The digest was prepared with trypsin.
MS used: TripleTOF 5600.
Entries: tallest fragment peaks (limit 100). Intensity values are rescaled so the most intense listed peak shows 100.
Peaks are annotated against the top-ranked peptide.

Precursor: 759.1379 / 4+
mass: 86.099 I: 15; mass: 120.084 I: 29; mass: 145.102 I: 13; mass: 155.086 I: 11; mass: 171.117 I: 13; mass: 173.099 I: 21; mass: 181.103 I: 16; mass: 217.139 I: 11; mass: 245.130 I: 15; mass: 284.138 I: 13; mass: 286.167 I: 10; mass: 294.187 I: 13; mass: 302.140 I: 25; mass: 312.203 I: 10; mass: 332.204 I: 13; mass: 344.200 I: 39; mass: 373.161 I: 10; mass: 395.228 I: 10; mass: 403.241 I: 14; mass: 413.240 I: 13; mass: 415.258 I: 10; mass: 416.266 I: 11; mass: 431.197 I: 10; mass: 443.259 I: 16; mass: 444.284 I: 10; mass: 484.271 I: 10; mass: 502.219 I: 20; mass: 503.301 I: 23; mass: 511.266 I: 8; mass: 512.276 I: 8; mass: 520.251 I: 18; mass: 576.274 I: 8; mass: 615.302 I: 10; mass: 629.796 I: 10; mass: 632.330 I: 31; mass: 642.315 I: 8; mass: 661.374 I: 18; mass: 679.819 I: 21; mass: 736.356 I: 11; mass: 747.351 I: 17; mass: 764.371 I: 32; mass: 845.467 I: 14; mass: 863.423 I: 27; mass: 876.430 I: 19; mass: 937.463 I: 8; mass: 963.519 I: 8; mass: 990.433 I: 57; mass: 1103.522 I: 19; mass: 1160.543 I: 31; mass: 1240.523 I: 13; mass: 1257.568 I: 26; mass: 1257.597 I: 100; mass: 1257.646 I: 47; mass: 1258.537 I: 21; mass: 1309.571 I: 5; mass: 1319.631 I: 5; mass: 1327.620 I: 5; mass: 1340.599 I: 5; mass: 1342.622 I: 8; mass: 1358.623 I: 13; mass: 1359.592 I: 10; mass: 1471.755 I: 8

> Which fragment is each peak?
ion	m/z
y3 +LQR	416.266
y4 +S	503.301
y5 +E	632.330
y6 +D	747.351
y8 +NE	990.433
y9 +L	1103.522
y10 +G	1160.543
y11 +P	1257.597
y12 +T	1358.623
y12++	679.819
y13 +I	1471.755
y13++	736.356
y23++	1257.646
b3 +TAE	302.140
b7	764.371
b8 +V	863.423
y5-NH3	615.302
b4-H2O	431.197
b5-H2O	502.219
PFVV internal	443.259
imm(L/I)	86.099
imm(F)	120.084

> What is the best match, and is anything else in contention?
TAEFAPFVVFIAAPTITPGLNEDESLQR - 99%